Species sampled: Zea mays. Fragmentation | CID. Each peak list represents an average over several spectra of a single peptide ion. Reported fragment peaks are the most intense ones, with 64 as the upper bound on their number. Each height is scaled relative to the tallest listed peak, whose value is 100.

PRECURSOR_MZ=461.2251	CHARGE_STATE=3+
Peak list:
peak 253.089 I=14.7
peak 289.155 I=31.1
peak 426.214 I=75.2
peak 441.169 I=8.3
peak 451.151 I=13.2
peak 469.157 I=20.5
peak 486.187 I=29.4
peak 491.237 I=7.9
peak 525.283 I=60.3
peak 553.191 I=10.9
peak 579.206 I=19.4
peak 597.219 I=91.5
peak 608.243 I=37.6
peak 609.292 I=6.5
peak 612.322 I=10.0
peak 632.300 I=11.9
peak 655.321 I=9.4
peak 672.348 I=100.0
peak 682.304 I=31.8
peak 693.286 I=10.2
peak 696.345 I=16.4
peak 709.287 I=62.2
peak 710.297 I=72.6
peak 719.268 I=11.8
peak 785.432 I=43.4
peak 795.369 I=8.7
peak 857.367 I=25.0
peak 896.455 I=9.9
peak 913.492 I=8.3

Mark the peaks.
253.089 is b2 | 289.155 is y3 | 426.214 is y4 | 441.169 is a4 | 451.151 is b4-H2O | 469.157 is b4 | 525.283 is y5 | 579.206 is b5-H2O | 597.219 is b5 | 655.321 is y6-NH3 | 672.348 is y6 | 682.304 is a6 | 693.286 is b6-NH3 | 710.297 is b6 | 785.432 is y7 | 857.367 is b7 | 896.455 is y8-NH3 | 913.492 is y8

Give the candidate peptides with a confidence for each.
#1 HDDTQIFVHGGR [near certain, 99%]

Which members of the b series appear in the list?
b2, b4, b5, b6 and b7.

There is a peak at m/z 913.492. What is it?
Peak at m/z 913.492, assigned y8: the last 8 residues (QIFVHGGR), charge 1+.

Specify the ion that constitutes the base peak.
The peak at m/z 672.348 is the ion y6, which here means the last 6 residues (FVHGGR), charge 1+.

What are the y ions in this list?
y3, y4, y5, y6, y7 and y8.